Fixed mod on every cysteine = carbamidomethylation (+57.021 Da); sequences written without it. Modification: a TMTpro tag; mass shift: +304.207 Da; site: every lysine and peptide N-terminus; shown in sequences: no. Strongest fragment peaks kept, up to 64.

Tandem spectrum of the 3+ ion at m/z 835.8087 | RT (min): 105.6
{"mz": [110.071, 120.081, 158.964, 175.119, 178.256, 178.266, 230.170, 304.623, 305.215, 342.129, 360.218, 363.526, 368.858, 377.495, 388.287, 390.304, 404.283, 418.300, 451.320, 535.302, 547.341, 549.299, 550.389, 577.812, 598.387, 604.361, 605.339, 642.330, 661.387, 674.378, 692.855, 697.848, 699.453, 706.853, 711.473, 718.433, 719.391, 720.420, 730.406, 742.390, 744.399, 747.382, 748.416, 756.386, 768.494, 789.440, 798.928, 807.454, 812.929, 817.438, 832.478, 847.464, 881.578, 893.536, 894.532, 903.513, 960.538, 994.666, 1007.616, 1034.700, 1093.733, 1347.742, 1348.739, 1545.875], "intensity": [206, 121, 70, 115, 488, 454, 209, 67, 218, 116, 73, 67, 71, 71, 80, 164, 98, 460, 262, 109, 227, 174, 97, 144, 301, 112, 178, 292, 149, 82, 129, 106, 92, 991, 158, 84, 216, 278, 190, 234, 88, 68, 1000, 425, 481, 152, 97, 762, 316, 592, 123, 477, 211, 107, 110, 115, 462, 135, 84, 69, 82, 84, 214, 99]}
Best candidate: VEADLAGHGQ(+0.98)EVLIGLFK, highly likely, 90%
Mass error: -3.7 ppm; Bond coverage: 16 of 17; From protein: Myoglobin (Mb, P04247); Location: 18-35; Measured neutral mass: 2504.404 Da; Order not fixed by the main ion series: E2-A3
Peak assignments:
mz,ion
706.853,b11^2+
768.494,y4
960.538,b7
756.386,b12^2+
812.929,b13^2+
598.387,y2
642.330,b10^2+
451.320,y1
305.215,tag ion
719.391,b4
881.578,y5
110.071,imm H
549.299,b8^2+
711.473,y3
577.812,b9^2+
994.666,y6
832.478,b5
120.081,imm F
903.513,b6
604.361,b3
697.848,b11-H2O^2+
404.283,b1
1093.733,y7
747.382,b12-H2O^2+

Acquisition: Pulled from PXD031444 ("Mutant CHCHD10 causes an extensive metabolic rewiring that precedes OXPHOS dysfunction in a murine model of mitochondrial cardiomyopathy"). The biological source of the sample is Mus musculus. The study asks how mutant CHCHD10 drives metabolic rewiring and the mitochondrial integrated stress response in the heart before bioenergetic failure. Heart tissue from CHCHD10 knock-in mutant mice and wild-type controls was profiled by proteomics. Recorded for this sample: material: heart. Digest: trypsin. Run on Orbitrap Fusion Lumos, fragmented with HCD.